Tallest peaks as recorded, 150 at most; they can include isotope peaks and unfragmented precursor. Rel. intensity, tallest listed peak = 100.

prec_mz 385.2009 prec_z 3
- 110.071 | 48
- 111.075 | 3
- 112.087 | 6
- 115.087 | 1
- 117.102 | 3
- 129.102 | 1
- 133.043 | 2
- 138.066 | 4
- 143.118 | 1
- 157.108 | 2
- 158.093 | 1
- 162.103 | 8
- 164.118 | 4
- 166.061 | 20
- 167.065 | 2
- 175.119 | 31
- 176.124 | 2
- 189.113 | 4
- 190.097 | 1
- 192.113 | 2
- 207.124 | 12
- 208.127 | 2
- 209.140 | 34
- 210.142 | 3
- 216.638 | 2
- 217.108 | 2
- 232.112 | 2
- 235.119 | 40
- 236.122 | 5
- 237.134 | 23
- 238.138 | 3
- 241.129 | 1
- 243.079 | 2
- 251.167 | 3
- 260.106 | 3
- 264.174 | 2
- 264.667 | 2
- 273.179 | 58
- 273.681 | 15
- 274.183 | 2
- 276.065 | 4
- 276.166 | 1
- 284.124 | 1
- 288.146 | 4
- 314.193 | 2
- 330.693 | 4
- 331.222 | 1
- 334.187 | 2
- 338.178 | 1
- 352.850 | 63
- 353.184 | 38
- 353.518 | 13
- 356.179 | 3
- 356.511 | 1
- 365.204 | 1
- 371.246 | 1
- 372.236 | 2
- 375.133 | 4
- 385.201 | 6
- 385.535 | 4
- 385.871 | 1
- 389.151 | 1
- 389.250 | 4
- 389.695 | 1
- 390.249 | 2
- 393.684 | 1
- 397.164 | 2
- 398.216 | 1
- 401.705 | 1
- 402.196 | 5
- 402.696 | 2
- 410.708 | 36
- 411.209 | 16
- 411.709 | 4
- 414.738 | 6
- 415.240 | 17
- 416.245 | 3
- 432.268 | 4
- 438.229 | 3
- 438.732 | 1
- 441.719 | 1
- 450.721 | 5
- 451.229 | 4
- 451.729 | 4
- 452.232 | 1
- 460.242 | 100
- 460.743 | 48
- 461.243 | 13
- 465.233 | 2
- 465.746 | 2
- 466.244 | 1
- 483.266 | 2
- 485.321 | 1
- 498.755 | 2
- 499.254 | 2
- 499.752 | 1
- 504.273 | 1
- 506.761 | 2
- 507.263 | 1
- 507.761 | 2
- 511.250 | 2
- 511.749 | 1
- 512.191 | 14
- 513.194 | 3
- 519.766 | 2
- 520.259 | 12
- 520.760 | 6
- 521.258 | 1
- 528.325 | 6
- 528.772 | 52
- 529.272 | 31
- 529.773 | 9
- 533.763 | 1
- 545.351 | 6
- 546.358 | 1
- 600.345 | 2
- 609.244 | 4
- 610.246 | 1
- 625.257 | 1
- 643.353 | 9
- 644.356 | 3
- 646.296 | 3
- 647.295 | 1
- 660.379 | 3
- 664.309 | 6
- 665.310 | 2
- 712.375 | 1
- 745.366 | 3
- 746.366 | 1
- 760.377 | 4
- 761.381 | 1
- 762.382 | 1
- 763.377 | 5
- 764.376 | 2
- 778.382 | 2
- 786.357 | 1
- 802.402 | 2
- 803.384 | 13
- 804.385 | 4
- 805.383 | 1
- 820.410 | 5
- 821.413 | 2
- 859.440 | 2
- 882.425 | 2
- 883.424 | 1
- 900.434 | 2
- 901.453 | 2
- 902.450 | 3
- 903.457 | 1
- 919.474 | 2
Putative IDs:
  PHVC(+57.02)DITRR | almost certain, 99%
Modifications: carbamidomethylation on C4 | Mass error: -1.2 ppm | Backbone bonds with an ion: 8 of 8 | Measured neutral mass: 1152.581 Da
Peak identities: 175.119 y1, 331.222 y2, 432.268 y3, 216.638 y3(2+), 545.351 y4, 273.179 y4(2+), 660.379 y5, 330.693 y5(2+), 820.410 y6, 410.708 y6(2+), 919.474 y7, 460.242 y7(2+), 528.772 y8(2+), 352.850 y8(3+), 235.119 b2, 334.187 b3, 609.244 b5, 157.108 y1-18, 158.093 y1-17, 314.193 y2-17, 415.240 y3-17, 528.325 y4-17, 264.174 y4-18(2+), 264.667 y4-17(2+), 643.353 y5-17, 802.402 y6-18, 803.384 y6-17, 401.705 y6-18(2+), 402.196 y6-17(2+), 902.450 y7-17, 519.766 y8-18(2+), 520.259 y8-17(2+), 217.108 b2-18, 207.124 a2, 385.201 p(3+), 209.140 internal HV-28, 232.112 internal VC(+57.02)-28, 237.134 internal HV, 260.106 internal VC(+57.02), 276.065 internal C(+57.02)D, 375.133 internal VC(+57.02)D, 389.151 internal C(+57.02)DI, 397.164 internal HVC(+57.02), 512.191 internal HVC(+57.02)D, 110.071 imm. H, 112.087 imm. R-17, 133.043 imm. C(cam), 111.075 imm. H iso1, 176.124 y1 iso1, 208.127 a2 iso1, 210.142 internal HV-28 iso1, 236.122 b2 iso1, 238.138 internal HV iso1, 273.681 y4(2+) iso1, 274.183 y4(2+) iso2, 353.184 y8(3+) iso1, 353.518 y8(3+) iso2, 385.535 p(3+) iso1, 385.871 p(3+) iso2, 402.696 y6-17(2+) iso1, 411.209 y6(2+) iso1, 411.709 y6(2+) iso2, 416.245 y3-17 iso1, 460.743 y7(2+) iso1, 461.243 y7(2+) iso2, 513.194 internal HVC(+57.02)D iso1, 520.760 y8-17(2+) iso1, 521.258 y8-17(2+) iso2, 529.272 y8(2+) iso1, 529.773 y8(2+) iso2, 546.358 y4 iso1, 610.246 b5 iso1, 644.356 y5-17 iso1, 804.385 y6-17 iso1, 805.383 y6-17 iso2, 821.413 y6 iso1, 903.457 y7-17 iso1

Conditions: Conditions of this sample: run type: standard. Fragmentation type: HCD. Material: synthetic peptides.